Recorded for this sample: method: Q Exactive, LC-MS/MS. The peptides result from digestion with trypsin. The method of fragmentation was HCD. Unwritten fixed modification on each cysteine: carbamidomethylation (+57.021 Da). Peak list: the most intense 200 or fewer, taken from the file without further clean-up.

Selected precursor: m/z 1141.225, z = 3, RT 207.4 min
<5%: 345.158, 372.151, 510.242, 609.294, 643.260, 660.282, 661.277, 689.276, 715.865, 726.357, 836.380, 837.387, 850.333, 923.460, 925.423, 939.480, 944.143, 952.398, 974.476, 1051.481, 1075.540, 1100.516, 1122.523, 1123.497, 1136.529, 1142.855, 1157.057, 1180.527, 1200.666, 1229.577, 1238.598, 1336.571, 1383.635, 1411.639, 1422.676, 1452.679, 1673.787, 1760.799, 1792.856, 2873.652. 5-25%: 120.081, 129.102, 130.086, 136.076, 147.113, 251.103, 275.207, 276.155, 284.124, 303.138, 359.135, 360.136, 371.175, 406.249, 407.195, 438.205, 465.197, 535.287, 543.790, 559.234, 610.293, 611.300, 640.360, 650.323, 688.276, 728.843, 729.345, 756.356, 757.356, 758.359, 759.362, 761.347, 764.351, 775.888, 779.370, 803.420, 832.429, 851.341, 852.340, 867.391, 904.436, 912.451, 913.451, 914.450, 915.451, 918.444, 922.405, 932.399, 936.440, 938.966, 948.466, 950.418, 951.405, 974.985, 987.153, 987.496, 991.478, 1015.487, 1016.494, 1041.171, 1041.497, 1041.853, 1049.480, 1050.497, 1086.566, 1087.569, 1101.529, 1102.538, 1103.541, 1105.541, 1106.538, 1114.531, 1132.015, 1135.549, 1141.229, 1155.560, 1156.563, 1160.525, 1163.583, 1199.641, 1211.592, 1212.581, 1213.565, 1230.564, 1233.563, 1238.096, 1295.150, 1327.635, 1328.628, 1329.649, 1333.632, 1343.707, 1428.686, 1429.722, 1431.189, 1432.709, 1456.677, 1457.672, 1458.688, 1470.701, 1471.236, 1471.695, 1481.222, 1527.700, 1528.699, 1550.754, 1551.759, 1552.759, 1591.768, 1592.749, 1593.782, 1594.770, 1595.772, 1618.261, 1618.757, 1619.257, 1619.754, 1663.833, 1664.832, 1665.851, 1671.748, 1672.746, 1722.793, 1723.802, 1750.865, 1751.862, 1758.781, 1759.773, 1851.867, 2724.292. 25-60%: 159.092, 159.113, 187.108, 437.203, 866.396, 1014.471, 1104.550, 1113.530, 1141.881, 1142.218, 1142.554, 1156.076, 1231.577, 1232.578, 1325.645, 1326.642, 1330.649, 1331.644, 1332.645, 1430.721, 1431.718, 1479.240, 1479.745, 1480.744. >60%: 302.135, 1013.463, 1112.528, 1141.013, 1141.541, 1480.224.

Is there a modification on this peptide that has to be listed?
Negative.

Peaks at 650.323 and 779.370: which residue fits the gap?
Peak-to-peak difference 129.047; matches glutamate (E), residue mass 129.043.

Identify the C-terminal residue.
K, that is, lysine.

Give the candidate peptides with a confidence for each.
SVDYPCLLRPSYVLSGSAMNVVFSEDEMKK
Reliability: 0.99

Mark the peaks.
[(120.08, "Imm-F"), (129.10, "y1-H2O"), (130.09, "y1-NH3"), (136.08, "Imm-Y"), (147.11, "y1"), (159.11, "a2"), (187.11, "b2"), (251.10, "internal SY"), (275.21, "y2"), (284.12, "b3-H2O"), (302.14, "b3"), (303.14, "b3 M+1"), (345.16, "internal MNV"), (371.18, "internal PCL"), (406.25, "y3"), (437.20, "a4"), (438.21, "a4 M+1"), (465.20, "b4"), (535.29, "y4"), (640.36, "internal PCLLR"), (650.32, "y5"), (726.36, "b12(2+)"), (728.84, "y12(2+)"), (729.35, "y12(2+) M+1"), (761.35, "y6-H2O"), (764.35, "y13(2+)"), (775.89, "b13(2+)"), (779.37, "y6"), (832.43, "b14(2+)"), (836.38, "y15(2+)"), (866.40, "y7"), (867.39, "y7 M+1"), (936.44, "y17(2+)"), (938.97, "b17-H2O(2+)"), (948.47, "b8"), (974.48, "b18-H2O(2+)"), (974.99, "b18-NH3(2+)"), (1013.46, "y8"), (1014.47, "y8 M+1"), (1102.54, "y20-NH3(2+)"), (1104.55, "b9"), (1112.53, "y9"), (1113.53, "y9 M+1"), (1114.53, "y9 M+2"), (1135.55, "precursor-NH3(3+)"), (1155.56, "b21(2+)"), (1211.59, "y10"), (1325.65, "y11"), (1326.64, "y11 M+1"), (1327.64, "y11 M+2"), (1328.63, "y11 M+3"), (1430.72, "y25(2+)"), (1456.68, "y12"), (1457.67, "y12 M+1"), (1470.70, "y26-NH3(2+)"), (1479.24, "y26(2+)"), (1479.75, "y26(2+) M+1"), (1527.70, "y13"), (1528.70, "y13 M+1"), (1550.75, "b13"), (1551.76, "y27-H2O(2+)"), (1618.26, "y28(2+)"), (1618.76, "y28(2+) M+1"), (1619.26, "y28(2+) M+2"), (1619.75, "y28(2+) M+3"), (1663.83, "b14"), (1664.83, "b14 M+1"), (1671.75, "y15"), (1672.75, "y15 M+1"), (1750.87, "b15"), (1751.86, "b15 M+1"), (1758.78, "y16"), (1759.77, "y16 M+1")]

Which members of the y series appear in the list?
y1, y2, y3, y4, y5, y6, y7, y8, y9, y10, y11, y12, y13, y15, y16, y17, y25, y26 and y28.

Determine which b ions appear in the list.
b2, b3, b4, b8, b9, b12, b13, b14, b15 and b21.

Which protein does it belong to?
Carbamoyl-phosphate synthase [ammonia], mitochondrial (CPS1, P31327), residues 1121 to 1150.